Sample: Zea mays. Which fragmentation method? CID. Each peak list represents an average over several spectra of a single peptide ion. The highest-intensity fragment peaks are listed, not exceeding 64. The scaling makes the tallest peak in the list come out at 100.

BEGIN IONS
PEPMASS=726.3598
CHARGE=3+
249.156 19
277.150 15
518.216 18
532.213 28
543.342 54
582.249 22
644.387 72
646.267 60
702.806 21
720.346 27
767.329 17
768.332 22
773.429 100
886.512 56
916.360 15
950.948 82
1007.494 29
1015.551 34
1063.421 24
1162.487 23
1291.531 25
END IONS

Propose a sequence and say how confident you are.
YLEDEHEFVEIETPVLSK
Probability: 0.99
Next best: n/a

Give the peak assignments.
543.342 y5 | 644.387 y6 | 773.429 y7 | 886.512 y8 | 1015.551 y9 | 950.948 y16^2 | 1007.494 y17^2 | 277.150 b2 | 916.360 b7 | 1063.421 b8 | 532.213 b8^2 | 1162.487 b9 | 1291.531 b10 | 646.267 b10^2 | 702.806 b11^2 | 767.329 b12^2 | 249.156 a2 | 720.346 parent-18^3

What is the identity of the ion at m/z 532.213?
The peak at m/z 532.213 is the ion b8^2, which here means the first 8 residues (YLEDEHEF), charge 2+.